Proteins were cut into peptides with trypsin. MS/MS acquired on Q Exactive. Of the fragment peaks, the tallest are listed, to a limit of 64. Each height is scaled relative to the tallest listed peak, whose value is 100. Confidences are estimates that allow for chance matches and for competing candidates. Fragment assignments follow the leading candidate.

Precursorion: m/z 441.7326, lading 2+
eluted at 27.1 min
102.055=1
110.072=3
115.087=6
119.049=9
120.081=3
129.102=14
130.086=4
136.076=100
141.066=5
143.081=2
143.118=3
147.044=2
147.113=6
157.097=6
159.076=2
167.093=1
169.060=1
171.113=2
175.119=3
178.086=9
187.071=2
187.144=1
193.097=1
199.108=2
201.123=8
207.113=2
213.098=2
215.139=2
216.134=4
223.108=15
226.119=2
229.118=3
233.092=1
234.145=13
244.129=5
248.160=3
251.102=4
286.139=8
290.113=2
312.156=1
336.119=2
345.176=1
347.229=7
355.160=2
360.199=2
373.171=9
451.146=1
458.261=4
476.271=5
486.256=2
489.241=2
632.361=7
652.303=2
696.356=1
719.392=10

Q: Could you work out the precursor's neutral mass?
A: Multiplying (m/z − 1.00728) by 2 gives a neutral mass of 881.451 Da.

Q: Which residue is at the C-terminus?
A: Lysine, written K.

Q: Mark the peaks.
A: 147.113 -> y1 | 234.145 -> y2 | 347.229 -> y3 | 476.271 -> y4 | 632.361 -> y6 | 719.392 -> y7 | 360.199 -> y7++ | 251.102 -> b2 | 129.102 -> y1-H2O | 130.086 -> y1-NH3 | 216.134 -> y2-H2O | 458.261 -> y4-H2O | 233.092 -> b2-H2O | 290.113 -> b3-H2O | 223.108 -> a2 | 157.097 -> GV internal | 201.123 -> IS internal | 226.119 -> SGV-H2O internal | 229.118 -> VE internal | 244.129 -> SGV internal | 286.139 -> GVE internal | 373.171 -> SGVE internal | 102.055 -> immonium E | 136.076 -> immonium Y

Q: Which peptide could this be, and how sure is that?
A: YSGVEISK
Certainty: 99%

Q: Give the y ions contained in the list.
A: y1, y2, y3, y4, y6 and y7.

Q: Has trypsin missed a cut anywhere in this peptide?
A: Zero missed sites.

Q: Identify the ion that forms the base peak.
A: m/z 136.076 represents immonium Y, namely the immonium ion of tyrosine.